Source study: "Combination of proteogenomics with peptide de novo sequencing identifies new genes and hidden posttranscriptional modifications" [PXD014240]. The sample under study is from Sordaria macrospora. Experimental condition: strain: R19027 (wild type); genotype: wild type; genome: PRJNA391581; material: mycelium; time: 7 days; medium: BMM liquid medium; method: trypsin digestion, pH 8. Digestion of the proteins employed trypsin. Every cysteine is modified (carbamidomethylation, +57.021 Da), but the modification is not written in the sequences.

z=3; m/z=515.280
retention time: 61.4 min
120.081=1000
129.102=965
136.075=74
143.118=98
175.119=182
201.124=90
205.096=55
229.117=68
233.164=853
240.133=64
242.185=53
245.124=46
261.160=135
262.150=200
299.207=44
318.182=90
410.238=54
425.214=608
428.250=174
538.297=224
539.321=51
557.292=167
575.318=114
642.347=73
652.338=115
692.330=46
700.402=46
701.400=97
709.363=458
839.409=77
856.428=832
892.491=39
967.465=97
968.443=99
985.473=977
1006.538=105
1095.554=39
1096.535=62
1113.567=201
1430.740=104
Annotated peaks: 175.119 [y1] | 262.150 [y2] | 425.214 [y3] | 538.297 [y4] | 652.338 [y5] | 709.363 [y6] | 856.428 [y7] | 985.473 [y8] | 1113.567 [y9] | 557.292 [y9²⁺] | 642.347 [y11²⁺] | 1430.740 [y12] | 261.160 [b2] | 318.182 [b3] | 892.491 [b8] | 1006.538 [b9] | 245.124 [y2-NH3] | 692.330 [y6-NH3] | 839.409 [y7-NH3] | 967.465 [y8-H2O] | 968.443 [y8-NH3] | 1095.554 [y9-H2O] | 1096.535 [y9-NH3] | 233.164 [a2] | 205.096 [internal-FG] | 242.185 [internal-LK] | 299.207 [internal-GLK] | 428.250 [internal-GLKE] | 120.081 [imm. F] | 136.075 [imm. Y]
Shortlist: {"LFGLKEFGNIYSR": "very strong"}
PTMs: none | Formula: C73H110N18O19 | Calculated mass: 1542.8195 Da | Bonds covered: 12 of 12 | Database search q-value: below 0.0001 | Organism: Sordaria macrospora | Stretches of unproven order: none